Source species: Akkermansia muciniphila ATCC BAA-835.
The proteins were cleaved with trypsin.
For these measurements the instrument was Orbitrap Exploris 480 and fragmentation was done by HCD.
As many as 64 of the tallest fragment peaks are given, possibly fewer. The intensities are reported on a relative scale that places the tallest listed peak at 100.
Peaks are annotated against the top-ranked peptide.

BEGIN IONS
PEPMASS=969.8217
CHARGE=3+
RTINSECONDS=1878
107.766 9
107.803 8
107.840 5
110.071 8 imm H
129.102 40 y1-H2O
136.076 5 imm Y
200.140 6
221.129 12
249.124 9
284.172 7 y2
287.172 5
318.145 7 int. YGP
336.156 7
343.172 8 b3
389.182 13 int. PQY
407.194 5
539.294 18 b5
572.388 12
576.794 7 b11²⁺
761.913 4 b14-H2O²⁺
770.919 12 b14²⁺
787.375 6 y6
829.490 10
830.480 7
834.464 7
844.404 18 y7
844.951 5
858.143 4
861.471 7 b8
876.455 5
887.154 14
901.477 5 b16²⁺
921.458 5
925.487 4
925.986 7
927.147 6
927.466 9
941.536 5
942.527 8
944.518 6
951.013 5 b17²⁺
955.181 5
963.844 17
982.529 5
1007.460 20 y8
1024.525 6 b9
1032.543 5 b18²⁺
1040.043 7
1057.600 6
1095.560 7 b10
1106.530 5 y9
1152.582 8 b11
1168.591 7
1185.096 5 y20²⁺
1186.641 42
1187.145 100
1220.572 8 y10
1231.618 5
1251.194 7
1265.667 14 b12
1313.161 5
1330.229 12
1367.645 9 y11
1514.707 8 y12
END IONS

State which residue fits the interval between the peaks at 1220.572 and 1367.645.
The residue matching the gap of 147.073 is phenylalanine (F), residue mass 147.068.

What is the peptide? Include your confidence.
1. EGRPVPPQYAGLKFFNVYGPNEYHK (0.99)
Another precursor seems to contribute: TFSAKPQEVERKWYVIDAADKVLGR (3+, m/z 969.53): b2 249.124, b3 336.156, b4 407.194, y5 572.388, y8 829.490, y9 944.518, y10 1057.600